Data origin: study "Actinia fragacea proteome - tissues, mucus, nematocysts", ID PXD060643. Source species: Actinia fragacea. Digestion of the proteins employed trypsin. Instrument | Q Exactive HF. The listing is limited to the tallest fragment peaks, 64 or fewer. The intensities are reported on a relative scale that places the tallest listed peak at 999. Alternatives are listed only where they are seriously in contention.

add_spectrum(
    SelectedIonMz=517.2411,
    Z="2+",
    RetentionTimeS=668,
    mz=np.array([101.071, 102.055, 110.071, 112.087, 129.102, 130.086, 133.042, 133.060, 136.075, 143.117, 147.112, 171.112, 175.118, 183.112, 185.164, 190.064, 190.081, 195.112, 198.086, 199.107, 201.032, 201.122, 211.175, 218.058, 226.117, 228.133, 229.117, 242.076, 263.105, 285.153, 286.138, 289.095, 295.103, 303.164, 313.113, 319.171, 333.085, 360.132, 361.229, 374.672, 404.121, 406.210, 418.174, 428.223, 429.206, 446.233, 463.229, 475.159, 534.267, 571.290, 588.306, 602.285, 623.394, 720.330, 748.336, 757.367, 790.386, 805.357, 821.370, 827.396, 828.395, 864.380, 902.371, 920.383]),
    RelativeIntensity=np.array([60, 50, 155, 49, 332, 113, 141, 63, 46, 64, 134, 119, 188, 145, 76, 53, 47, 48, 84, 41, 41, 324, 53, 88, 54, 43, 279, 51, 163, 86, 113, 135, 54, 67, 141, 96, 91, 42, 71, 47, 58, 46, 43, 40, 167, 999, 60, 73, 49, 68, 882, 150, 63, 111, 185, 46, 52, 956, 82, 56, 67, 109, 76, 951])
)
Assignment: IDGC(cam)AAPSSR 99%
Mods: carbamidomethylation on C4
Formula: C40H68N14O16S
Theoretical neutral mass: 1032.4658 Da
Error: +1.7 ppm
Source protein: Uncharacterized protein LOC116302668 (LOC116302668, A0A6P8IM20)
Residues: 247-256
Measured neutral mass: 1032.468 Da
Peptide ends: one end was not made by the enzyme
Residues the ladder does not order: P7-S9
Peak labels: 112.087 = Imm-R-NH3, 133.042 = Imm-C(cam), 175.118 = y1, 190.064 = int GC(cam)-CO, 201.122 = a2, 218.058 = int GC(cam), 229.117 = b2, 286.138 = b3, 289.095 = int GC(cam)A, 333.085 = int DGC(cam), 360.132 = int GC(cam)AA, 374.672 = y7^2, 404.121 = int DGC(cam)A, 428.223 = y4-H2O, 429.206 = y4-NH3, 446.233 = y4, 588.306 = y6, 748.336 = y7, 805.357 = y8, 902.371 = y9-H2O, 920.383 = y9